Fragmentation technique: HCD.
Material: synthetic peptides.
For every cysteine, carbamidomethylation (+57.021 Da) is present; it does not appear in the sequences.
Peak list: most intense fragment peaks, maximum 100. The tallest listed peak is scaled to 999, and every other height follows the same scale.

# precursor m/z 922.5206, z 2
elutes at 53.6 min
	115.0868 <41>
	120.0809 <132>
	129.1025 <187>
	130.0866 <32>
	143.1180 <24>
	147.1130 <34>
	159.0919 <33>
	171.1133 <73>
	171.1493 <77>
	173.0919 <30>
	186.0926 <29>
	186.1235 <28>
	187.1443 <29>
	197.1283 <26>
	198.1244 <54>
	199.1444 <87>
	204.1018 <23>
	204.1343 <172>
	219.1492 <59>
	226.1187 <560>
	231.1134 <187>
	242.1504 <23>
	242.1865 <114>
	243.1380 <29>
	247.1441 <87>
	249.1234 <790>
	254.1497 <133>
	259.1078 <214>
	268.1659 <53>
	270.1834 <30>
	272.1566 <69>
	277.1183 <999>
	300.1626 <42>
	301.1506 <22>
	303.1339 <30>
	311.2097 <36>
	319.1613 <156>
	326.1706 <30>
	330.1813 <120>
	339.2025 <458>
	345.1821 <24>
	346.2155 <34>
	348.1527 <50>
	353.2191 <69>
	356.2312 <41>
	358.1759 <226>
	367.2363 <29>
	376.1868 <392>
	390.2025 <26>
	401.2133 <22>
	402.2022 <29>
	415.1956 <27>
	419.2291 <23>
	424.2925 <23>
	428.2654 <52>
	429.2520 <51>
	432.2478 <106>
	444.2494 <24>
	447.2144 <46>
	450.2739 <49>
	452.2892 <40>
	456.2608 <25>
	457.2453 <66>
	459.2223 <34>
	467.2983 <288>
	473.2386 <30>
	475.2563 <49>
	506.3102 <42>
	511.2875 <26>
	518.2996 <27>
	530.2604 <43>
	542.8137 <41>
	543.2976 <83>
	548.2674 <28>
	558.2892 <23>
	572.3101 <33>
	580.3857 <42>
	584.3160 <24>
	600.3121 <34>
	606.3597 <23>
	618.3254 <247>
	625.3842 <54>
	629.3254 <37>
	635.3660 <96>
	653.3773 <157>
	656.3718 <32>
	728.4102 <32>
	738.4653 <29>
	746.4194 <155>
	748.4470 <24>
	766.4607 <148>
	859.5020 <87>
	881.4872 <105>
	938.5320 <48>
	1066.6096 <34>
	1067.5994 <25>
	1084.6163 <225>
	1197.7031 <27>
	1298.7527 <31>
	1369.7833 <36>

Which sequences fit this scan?
EFVVATLPQLKWLDGK
Estimated probability: 0.99

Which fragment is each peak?
y1 147.11
y2 204.13
y3 319.16
y4 432.25
y5 618.33
y6 746.42
y7 859.50
y9 1084.62
y9 2+ 542.81
y10 1197.70
y11 1298.75
y12 1369.78
b2 277.12
b3 376.19
b4 475.26
y1-H2O 129.10
y1-NH3 130.09
y2-H2O 186.12
y3-H2O 301.15
y5-H2O 600.31
y6-H2O 728.41
y9-H2O 1066.61
y9-NH3 1067.60
b2-H2O 259.11
b3-H2O 358.18
b4-H2O 457.25
b6-H2O 629.33
a2 249.12
internal VA-CO 143.12
internal VA 171.11
internal VV-CO 171.15
internal AT 173.09
internal PQ-CO 198.12
internal VV 199.14
internal FV-CO 219.15
internal PQ 226.12
internal QL 242.15
internal LK 242.19
internal FV 247.14
internal VVA 270.18
internal LPQ 339.20
internal FVV 346.22
internal WLD 415.20
internal LKW 428.27
internal LPQL 452.29
internal PQLK 467.30
internal PQLKW 653.38
internal PQLKWL 766.46
F immonium 120.08
W immonium 159.09

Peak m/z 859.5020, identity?
The identity of the m/z 859.5020 peak is y7: the last 7 residues (LKWLDGK), charge 1+.

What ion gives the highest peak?
m/z: 277.1183 | Ion: b2 | Description: the first 2 residues (EF), charge 1+